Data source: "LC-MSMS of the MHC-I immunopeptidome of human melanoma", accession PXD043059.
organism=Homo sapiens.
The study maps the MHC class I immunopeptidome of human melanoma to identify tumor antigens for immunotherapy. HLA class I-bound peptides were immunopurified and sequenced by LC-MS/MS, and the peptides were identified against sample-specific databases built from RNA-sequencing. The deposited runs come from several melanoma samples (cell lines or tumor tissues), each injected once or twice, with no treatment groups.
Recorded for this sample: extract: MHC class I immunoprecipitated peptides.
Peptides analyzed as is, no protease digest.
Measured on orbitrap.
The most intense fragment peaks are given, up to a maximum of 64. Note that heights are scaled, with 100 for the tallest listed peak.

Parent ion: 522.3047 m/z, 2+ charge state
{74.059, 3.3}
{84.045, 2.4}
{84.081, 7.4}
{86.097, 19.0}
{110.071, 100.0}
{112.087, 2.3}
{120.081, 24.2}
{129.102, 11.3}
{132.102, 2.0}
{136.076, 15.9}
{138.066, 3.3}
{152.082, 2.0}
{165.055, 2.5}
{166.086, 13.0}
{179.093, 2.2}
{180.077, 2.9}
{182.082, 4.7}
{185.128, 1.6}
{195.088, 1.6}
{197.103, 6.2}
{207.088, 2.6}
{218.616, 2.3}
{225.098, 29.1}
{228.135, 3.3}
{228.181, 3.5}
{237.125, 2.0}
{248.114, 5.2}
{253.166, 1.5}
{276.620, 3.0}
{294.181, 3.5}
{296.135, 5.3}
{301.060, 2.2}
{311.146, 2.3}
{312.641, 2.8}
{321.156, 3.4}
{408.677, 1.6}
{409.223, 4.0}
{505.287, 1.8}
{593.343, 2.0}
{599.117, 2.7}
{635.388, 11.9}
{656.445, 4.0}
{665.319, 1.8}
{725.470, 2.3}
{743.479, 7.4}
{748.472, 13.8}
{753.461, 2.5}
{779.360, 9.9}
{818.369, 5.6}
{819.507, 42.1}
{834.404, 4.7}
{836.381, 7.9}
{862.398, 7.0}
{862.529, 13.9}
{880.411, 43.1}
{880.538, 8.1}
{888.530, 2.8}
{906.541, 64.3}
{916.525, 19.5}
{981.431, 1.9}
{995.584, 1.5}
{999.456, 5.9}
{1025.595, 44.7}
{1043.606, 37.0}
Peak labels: y_1 +Y = 182.082, y_5 = 635.388, y_6 +L = 748.472, y_7 +A = 819.507, y_8 +S = 906.541, b_2 +HS = 225.098, b_3 +A = 296.135, b_4 +L = 409.223, b_6 +LA = 593.343, b_8 +LR = 862.529, y_2-NH3 = 321.156, y_8-H2O = 888.530, b_2-H2O = 207.088, a_2 = 197.103, p = 1043.606, AL internal = 185.128, Imm-L/I = 86.097, Imm-H = 110.071, Imm-R-NH3 = 112.087, Imm-Y = 136.076
Top candidate: HSALLALRY
ID confidence: 99%
Other possibilities: none
Formula: C48H78N14O12
Error: +2.4 ppm
Bonds covered: 6 of 8